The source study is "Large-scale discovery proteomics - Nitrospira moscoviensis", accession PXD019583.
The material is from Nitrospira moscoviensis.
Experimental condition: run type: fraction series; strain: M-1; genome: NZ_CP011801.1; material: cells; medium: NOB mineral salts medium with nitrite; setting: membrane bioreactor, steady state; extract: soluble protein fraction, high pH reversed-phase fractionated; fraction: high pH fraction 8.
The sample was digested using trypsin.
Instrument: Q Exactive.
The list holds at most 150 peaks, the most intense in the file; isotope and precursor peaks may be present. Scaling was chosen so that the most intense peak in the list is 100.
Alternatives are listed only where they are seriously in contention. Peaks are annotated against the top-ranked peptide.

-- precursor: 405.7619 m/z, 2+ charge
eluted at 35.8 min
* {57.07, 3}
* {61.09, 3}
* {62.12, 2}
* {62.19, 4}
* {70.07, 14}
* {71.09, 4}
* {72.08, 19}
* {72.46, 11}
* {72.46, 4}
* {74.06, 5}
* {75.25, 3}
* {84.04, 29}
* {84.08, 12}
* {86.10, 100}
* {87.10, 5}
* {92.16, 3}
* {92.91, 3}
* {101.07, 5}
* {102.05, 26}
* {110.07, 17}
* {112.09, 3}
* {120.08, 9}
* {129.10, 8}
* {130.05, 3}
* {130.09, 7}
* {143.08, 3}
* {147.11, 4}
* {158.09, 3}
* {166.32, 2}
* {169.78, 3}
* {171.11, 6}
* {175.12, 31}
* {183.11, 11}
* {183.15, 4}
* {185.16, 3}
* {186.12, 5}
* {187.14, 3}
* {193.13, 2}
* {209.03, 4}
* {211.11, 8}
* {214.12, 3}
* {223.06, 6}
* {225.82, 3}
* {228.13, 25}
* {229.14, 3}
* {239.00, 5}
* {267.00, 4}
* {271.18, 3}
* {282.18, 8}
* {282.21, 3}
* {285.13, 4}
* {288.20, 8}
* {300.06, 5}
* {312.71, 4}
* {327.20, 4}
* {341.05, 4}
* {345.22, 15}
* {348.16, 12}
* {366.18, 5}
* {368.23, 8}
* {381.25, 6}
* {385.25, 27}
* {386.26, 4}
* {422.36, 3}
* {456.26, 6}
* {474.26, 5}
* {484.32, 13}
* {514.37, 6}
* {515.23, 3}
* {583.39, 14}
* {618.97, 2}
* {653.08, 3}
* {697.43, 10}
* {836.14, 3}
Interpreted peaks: 175.12 is y_1, 288.20 is y_2, 385.25 is y_3, 484.32 is y_4, 583.39 is y_5, 697.43 is y_6, 228.13 is b_2, 327.20 is b_3, 158.09 is y_1-NH3, 271.18 is y_2-NH3, 368.23 is y_3-NH3, 211.11 is b_2-NH3, 186.12 is int(NV-CO), 214.12 is int(NV), 70.07 is imm P, 72.08 is imm V, 86.10 is imm L/I, 112.09 is imm R-NH3, 87.10 is imm L/I M+1, 229.14 is b_2 M+1, 386.26 is y_3 M+1
Sequence: LNVVPIR
Estimated confidence: confident, 99%
Could also be: n/a
Mods: none
Elemental formula: C37H67N11O9
Calculated monoisotopic mass: 809.5123 Da
Precursor error: -3.8 ppm
Backbone bonds with an ion: 6 of 6
Source protein: Acetoacetate metabolism regulatory protein AtoC (atoC, A0A0K2GGS6)
Residues: 306-312
Species: Nitrospira moscoviensis
Observed mass: 809.509 Da
Stretches of unproven order: none